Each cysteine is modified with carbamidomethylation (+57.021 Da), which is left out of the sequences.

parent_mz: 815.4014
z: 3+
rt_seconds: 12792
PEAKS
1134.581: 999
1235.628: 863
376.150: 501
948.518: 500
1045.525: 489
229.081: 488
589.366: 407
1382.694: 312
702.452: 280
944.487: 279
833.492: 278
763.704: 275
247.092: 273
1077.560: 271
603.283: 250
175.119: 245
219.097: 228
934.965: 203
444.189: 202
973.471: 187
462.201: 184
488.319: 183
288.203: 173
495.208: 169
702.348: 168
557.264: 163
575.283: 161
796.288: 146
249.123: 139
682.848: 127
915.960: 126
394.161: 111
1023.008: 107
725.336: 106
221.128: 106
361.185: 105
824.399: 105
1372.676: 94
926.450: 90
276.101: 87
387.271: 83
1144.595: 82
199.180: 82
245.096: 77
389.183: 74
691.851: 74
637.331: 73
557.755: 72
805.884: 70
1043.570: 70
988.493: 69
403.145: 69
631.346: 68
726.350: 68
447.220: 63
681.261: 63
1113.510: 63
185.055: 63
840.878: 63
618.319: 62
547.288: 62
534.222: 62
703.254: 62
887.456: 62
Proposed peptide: SVM[Oxidation]GAIPGGWVNNVTELVNQGER picked at isotope +1
Confidence: 0.90
Mods: oxidation on M3
Calculated monoisotopic mass: 2442.1962 Da
Order not fixed by the main ion series: S1-A5, P7-V11, E16-L17, N19-Q20, G21-E22
Assigned peaks:
mz,ion
175.119,y(1)
361.185,y(3)
603.283,y(5)
702.348,y(6)
944.487,y(8)
1045.525,y(9)
1144.595,y(10)
1372.676,y(12)
934.965,y(17)(2+)
462.201,b(5)
575.283,b(6)
926.450,y(17)-NH3(2+)
444.189,b(5)-H2O
547.288,a(6)
276.101,internal-M[Oxidation]GA
389.183,internal-M[Oxidation]GAI

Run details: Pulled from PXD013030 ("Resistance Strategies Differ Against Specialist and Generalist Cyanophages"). Cleavage enzyme: trypsin. Setup: Q Exactive, HCD.